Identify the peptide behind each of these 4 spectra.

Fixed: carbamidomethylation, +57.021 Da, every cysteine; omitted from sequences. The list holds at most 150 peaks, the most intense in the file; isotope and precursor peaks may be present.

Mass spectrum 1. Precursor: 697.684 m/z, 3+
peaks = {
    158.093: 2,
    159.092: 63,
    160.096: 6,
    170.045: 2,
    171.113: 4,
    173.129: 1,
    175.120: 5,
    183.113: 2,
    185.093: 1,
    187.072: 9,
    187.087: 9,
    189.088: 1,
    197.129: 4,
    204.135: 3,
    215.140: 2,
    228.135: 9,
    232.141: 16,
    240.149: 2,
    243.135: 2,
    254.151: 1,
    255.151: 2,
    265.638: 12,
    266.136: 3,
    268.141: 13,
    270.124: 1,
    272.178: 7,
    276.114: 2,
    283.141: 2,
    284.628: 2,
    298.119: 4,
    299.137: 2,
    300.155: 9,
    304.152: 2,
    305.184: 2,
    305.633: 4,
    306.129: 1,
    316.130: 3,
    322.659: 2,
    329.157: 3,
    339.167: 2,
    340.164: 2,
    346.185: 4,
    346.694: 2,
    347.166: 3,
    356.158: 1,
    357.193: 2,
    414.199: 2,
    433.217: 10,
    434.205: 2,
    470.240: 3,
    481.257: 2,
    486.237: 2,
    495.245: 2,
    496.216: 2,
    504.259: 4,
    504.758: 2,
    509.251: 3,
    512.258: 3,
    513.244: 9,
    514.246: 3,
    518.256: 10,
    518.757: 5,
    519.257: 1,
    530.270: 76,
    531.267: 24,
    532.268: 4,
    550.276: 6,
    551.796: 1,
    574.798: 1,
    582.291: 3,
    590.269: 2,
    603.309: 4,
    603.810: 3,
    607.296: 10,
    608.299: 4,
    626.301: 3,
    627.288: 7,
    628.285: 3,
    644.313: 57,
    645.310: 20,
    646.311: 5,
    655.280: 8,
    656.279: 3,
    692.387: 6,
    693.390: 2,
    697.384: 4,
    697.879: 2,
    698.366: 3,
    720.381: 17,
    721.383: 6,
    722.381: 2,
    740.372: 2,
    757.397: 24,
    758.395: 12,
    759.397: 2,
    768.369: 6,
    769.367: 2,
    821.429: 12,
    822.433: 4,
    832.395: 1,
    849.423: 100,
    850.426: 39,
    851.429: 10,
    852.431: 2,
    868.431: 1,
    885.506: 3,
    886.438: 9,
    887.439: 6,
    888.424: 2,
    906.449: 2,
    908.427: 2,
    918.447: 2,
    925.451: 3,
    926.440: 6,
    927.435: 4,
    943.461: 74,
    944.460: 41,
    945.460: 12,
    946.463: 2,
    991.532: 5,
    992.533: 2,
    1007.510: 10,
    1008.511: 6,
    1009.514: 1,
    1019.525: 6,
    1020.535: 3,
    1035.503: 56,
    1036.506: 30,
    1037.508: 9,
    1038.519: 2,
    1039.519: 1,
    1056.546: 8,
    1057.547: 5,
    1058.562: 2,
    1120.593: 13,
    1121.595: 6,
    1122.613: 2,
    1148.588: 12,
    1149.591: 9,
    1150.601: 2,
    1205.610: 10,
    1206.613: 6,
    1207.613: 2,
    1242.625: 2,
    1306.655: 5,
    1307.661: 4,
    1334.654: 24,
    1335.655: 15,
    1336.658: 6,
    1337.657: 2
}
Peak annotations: 175.120: y1 +R; 232.141: y2 +G; 346.185: y3 +N; 433.217: y4 +S; 530.270: y5 +P; 265.638: y5^2; 644.313: y6 +N; 322.659: y6^2; 757.397: y7 +I; 886.438: y8 +E; 943.461: y9 +G; 1056.546: y10 +I; 1242.625: y11 +W; 268.141: b2 +(pyro)-QR; 550.276: b5 +PGQ; 607.296: b6 +G; 304.152: b6^2; 720.381: b7 +L; 849.423: b8 +E; 1035.503: b9 +W; 518.256: b9^2; 1148.588: b10 +I; 574.798: b10^2; 1205.610: b11 +G; 603.309: b11^2; 1334.654: b12 +E; 158.093: y1-NH3; 329.157: y3-NH3; 512.258: y5-H2O; 513.244: y5-NH3; 626.301: y6-H2O; 627.288: y6-NH3; 740.372: y7-NH3; 868.431: y8-H2O; 925.451: y9-H2O; 926.440: y9-NH3; 590.269: b6-NH3; 832.395: b8-NH3; 509.251: b9-H2O^2; 240.149: a2; 692.387: a7; 821.429: a8; 1007.510: a9; 1120.593: a10; 1306.655: a12; 171.113: internal GL; 185.093: internal PS; 187.072: internal GE; 215.140: internal LE-CO; 228.135: internal IN; 243.135: internal LE; 283.141: internal PGQ; 298.119: internal EW-H2O; 299.137: internal NPS; 300.155: internal GLE; 316.130: internal EW; 340.164: internal PGQG; 356.158: internal PSNG; 357.193: internal WIG; 414.199: internal GEIN; 486.237: internal GLEW; 582.291: internal PGQGLE; 159.092: W immonium; 160.096: W immonium isotope; 514.246: y5-NH3 isotope; 518.757: b9^2 isotope; 519.257: b9^2 2nd isotope; 603.810: b11^2 isotope; 608.299: b6 isotope; 645.310: y6 isotope; 646.311: y6 2nd isotope; 693.390: a7 isotope; 721.383: b7 isotope; 722.381: b7 2nd isotope; 758.395: y7 isotope; 759.397: y7 2nd isotope; 822.433: a8 isotope; 850.426: b8 isotope; 851.429: b8 2nd isotope; 852.431: b8 3rd isotope; 887.439: y8 isotope; 944.460: y9 isotope; 945.460: y9 2nd isotope; 946.463: y9 3rd isotope; 1008.511: a9 isotope; 1009.514: a9 2nd isotope; 1036.506: b9 isotope; 1037.508: b9 2nd isotope; 1038.519: b9 3rd isotope; 1057.547: y10 isotope; 1121.595: a10 isotope; 1149.591: b10 isotope; 1150.601: b10 2nd isotope; 1206.613: b11 isotope; 1207.613: b11 2nd isotope; 1307.661: a12 isotope; 1335.655: b12 isotope; 1336.658: b12 2nd isotope; 1337.657: b12 3rd isotope
Matches: {"(pyro)-QRPGQGLEWIGEINPSNGR": "high, 99%"}

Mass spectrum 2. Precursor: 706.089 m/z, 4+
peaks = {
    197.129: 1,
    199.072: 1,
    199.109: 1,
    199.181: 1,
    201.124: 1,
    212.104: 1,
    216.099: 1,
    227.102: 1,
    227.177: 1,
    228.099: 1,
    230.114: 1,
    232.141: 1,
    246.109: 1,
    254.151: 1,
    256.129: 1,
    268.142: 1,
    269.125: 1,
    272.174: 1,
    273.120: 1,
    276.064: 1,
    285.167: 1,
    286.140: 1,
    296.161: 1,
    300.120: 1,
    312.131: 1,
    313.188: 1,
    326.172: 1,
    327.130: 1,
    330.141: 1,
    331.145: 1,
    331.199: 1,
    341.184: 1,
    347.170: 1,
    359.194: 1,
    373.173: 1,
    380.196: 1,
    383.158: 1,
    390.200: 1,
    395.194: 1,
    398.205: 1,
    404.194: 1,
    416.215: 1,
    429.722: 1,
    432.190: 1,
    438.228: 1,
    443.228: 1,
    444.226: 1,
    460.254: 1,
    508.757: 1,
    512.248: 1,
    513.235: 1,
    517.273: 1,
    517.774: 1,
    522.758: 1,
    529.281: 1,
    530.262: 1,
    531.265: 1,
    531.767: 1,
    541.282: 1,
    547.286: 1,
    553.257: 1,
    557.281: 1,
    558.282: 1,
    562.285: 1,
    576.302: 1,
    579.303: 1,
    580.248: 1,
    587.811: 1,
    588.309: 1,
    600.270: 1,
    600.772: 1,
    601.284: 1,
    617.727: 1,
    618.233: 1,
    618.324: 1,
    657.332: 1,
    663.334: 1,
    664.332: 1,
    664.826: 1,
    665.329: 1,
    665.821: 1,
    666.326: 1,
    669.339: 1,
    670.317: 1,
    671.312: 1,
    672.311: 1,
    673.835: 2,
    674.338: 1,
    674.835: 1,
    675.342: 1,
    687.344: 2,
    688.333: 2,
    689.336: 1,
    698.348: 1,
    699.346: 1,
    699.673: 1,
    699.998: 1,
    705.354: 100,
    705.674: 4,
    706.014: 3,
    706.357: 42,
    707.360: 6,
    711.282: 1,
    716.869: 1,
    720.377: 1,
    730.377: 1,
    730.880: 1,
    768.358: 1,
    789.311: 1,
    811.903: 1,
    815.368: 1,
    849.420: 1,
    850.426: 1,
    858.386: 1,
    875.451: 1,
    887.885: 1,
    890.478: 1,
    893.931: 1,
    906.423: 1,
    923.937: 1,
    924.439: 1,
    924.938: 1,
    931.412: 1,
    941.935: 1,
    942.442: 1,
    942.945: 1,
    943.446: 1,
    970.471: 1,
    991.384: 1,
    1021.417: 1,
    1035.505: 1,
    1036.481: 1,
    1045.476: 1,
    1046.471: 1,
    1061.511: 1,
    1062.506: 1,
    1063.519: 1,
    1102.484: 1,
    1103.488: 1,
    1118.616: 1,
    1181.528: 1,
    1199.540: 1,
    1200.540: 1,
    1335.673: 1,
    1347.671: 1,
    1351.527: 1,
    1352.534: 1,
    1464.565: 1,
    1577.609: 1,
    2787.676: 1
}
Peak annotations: 390.200: y3 +NEK; 553.257: y4 +Y; 768.358: y6 +TN; 931.412: y7 +Y; 1045.476: y9 +GG; 1102.484: y10 +G; 1199.540: y11 +P; 600.270: y11^2; 285.167: b2 +QR; 576.302: b5 +PGH; 875.451: b8 +GLE; 438.228: b8^2; 1061.511: b9 +W; 531.265: b9^2; 587.811: b10^2 +I; 673.835: b12^2 +GD; 730.377: b13^2 +I; 811.903: b14^2 +Y; 373.173: y3-NH3; 1181.528: y11-H2O; 815.368: y15-H2O^2; 268.142: b2-NH3; 429.722: b8-NH3^2; 522.758: b9-NH3^2; 579.303: b10-NH3^2; 664.826: b12-H2O^2; 665.329: b12-NH3^2; 212.104: internal PGG; 269.125: internal PGGG; 286.140: internal IGD; 432.190: internal PGGGY; 531.767: b9^2 isotope; 588.309: b10^2 isotope; 600.772: y11^2 isotope; 674.338: b12^2 isotope; 674.835: b12^2 2nd isotope; 730.880: b13^2 isotope; 1046.471: y9 isotope; 1103.488: y10 isotope; 1200.540: y11 isotope
Matches: {"QRPGHGLEWIGDIYPGGGYTNYNEK": "high, 99%"}

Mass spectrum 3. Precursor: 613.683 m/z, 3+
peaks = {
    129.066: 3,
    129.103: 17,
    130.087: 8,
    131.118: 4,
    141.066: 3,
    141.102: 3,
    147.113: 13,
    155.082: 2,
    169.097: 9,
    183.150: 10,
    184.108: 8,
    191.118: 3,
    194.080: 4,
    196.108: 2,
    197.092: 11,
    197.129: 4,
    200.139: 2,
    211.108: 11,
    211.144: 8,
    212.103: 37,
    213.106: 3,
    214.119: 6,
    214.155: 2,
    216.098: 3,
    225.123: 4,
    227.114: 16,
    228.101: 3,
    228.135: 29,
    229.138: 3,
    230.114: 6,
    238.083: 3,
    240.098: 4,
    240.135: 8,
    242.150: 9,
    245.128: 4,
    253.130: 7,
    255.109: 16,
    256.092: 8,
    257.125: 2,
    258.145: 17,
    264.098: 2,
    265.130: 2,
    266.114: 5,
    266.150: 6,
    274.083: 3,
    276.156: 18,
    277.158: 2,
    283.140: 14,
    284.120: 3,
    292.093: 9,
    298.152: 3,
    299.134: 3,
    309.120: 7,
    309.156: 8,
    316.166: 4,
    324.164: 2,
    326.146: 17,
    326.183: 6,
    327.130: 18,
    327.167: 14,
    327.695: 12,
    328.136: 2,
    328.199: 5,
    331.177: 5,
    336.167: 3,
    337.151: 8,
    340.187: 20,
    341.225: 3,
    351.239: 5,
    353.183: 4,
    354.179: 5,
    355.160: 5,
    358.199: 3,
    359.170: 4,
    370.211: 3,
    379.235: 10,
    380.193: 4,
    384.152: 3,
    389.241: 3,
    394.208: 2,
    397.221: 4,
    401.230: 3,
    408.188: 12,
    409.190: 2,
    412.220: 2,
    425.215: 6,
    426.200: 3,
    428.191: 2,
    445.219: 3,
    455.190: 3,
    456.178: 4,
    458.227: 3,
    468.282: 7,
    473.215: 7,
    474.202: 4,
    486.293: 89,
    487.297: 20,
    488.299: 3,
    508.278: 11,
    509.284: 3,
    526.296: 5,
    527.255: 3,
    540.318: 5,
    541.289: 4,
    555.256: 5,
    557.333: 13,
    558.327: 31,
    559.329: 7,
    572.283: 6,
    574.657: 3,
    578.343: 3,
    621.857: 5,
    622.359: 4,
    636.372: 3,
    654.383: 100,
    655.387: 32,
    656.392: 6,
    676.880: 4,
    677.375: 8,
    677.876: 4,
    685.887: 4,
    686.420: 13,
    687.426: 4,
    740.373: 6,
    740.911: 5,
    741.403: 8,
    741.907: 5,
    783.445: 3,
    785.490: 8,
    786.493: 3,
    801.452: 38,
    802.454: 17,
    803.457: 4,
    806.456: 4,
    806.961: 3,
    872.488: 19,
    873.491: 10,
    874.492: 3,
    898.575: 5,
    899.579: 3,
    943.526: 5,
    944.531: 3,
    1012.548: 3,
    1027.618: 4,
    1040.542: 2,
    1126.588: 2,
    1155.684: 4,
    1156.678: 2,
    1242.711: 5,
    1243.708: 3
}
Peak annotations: 147.113: y1 +K; 558.327: y6; 686.420: y7 +K; 785.490: y8 +V; 898.575: y9 +L; 1027.618: y10 +E; 1155.684: y12 +GA; 578.343: y12^2; 1242.711: y13 +S; 621.857: y13^2; 685.887: y14^2 +Q; 806.456: y16^2 +LQ; 228.135: b2 +VQ; 129.103: y1-H2O; 130.087: y1-NH3; 540.318: y6-H2O; 676.880: y14-H2O^2; 677.375: y14-NH3^2; 740.911: y15-H2O^2; 211.108: b2-NH3; 200.139: a2; 229.138: b2 isotope; 559.329: y6 isotope; 622.359: y13^2 isotope; 677.876: y14-NH3^2 isotope; 687.426: y7 isotope; 786.493: y8 isotope; 806.961: y16^2 isotope; 899.579: y9 isotope; 1156.678: y12 isotope; 1243.708: y13 isotope
Matches: {"VQLQQSGAELVKPGASVK": "high, 99%"}

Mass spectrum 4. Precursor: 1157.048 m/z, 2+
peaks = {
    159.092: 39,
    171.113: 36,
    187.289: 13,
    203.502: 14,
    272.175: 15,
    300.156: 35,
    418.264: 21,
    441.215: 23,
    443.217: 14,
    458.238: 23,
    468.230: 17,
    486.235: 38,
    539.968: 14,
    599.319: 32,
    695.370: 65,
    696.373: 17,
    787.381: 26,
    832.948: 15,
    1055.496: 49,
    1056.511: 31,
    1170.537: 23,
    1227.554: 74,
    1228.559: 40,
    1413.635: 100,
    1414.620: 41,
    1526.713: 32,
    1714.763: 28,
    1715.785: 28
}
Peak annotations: 418.264: y4; 695.370: y6 +YN; 1055.496: y10; 1170.537: y11 +D; 1227.554: y12 +G; 1413.635: y13 +W; 1526.713: y14 +I; 1714.763: y16 +GM; 171.113: b2 +GL; 300.156: b3 +E; 486.235: b4 +W; 599.319: b5 +L; 787.381: b7 +GM; 468.230: b4-H2O; 458.238: a4; 159.092: W immonium; 696.373: y6 isotope; 1228.559: y12 isotope
Matches: {"GLEWLGMIWGDGSTDYNSALK": "high, 99%"}

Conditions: Proteins were digested with trypsin. MS2 spectra: HCD, acquired on Q Exactive HF.